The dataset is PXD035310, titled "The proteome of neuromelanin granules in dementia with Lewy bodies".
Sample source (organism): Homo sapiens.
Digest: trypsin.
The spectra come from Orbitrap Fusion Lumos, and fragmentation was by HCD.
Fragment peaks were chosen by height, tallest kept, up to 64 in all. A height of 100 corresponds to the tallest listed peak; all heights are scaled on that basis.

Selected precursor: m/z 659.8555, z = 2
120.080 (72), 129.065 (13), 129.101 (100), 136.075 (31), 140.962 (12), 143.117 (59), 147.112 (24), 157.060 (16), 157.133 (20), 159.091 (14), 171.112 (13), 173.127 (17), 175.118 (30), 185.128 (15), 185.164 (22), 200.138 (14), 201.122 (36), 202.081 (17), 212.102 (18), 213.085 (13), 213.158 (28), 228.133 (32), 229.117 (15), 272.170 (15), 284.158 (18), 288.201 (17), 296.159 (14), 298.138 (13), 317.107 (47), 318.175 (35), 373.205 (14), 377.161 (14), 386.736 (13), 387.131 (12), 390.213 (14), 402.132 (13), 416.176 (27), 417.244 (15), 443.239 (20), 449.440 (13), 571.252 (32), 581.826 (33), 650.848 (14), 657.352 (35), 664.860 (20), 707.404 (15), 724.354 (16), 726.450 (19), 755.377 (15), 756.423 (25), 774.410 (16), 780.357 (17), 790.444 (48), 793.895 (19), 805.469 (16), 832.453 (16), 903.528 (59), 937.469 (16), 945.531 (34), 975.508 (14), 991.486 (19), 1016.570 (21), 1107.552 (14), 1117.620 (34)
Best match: [Carbamidomethyl]-GSDVIIM[Oxidation]LVGNK 70%
Neutral mass: 1317.696 Da
Peak assignments: y1 = 147.112 | y3 = 318.175 | y4 = 417.244 | y7 = 790.444 | y8 = 903.528 | y10 = 1117.620 | b2 = 202.081 | b3 = 317.107 | b4 = 416.176 | y1-H2O = 129.101 | y7-CH4SO = 726.450 | precursor-H2O++ = 650.848